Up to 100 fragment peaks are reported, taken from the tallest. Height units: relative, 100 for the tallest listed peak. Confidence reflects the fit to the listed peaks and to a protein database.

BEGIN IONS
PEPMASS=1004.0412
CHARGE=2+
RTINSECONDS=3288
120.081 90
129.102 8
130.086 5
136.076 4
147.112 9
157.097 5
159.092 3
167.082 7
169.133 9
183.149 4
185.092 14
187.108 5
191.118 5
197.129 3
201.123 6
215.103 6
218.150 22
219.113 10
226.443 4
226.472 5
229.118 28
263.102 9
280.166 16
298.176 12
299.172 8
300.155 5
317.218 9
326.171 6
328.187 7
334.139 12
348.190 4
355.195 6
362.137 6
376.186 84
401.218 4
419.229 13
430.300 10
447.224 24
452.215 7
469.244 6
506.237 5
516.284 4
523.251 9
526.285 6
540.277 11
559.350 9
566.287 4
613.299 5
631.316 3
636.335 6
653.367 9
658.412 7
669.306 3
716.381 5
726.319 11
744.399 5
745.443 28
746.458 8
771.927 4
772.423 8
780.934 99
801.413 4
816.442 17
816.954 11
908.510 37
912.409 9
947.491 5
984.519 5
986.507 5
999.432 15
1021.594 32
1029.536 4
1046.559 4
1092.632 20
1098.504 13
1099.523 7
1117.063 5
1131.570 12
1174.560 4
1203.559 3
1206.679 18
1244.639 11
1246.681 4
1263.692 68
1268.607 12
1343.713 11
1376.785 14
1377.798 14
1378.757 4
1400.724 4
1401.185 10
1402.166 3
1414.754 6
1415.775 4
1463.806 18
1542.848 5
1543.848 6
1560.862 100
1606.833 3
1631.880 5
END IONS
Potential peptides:
- LDFAPSLGNALYSVELVAK, 99%
Molecular formula: C93H147N21O28
Backbone bonds with an ion: 18 of 18
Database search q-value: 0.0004
Precursor neutral mass: 2006.068 Da
Order not shown by the fragments: none
Ions assigned: 120.081 immonium F | 129.102 y1-H2O | 130.086 y1-NH3 | 136.076 immonium Y | 147.112 y1 | 157.097 int PS-CO | 167.082 int PS-H2O | 185.092 int PS | 187.108 int SV | 191.118 int FA-CO | 201.123 a2 | 218.150 y2 | 219.113 int FA | 229.118 b2 | 263.102 int DF | 280.166 int PSL-H2O | 298.176 int PSL | 299.172 int NAL | 317.218 y3 | 334.139 int DFA | 348.190 a3 | 355.195 int PSLG | 376.186 b3 | 419.229 a4 | 430.300 y4 | 447.224 b4 | 469.244 int PSLGN | 540.277 int PSLGNA | 559.350 y5 | 613.299 b6-H2O | 631.316 b6 | 658.412 y6 | 744.399 b7 | 745.443 y7 | 771.927 y15-H2O++ | 772.423 y15-NH3++ | 780.934 y15++ | 801.413 b8 | 816.442 y16++ | 908.510 y8 | 947.491 y18++ | 986.507 b10 | 1021.594 y9 | 1092.632 y10 | 1206.679 y11 | 1244.639 b12-H2O | 1246.681 y12-NH3 | 1263.692 y12 | 1376.785 y13 | 1377.798 y13 isotope | 1463.806 y14 | 1542.848 y15-H2O | 1543.848 y15-NH3 | 1560.862 y15 | 1631.880 y16

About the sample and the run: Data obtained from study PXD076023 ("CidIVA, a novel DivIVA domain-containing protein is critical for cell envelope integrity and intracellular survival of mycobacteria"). Sample details: organism: Mycobacterium smegmatis; material: cell lysate immunoprecipitate; treatment: anti-FLAG pull-down; time: 12 h growth. The sample was digested using trypsin. Acquisition details: instrument orbitrap, fragmentation HCD.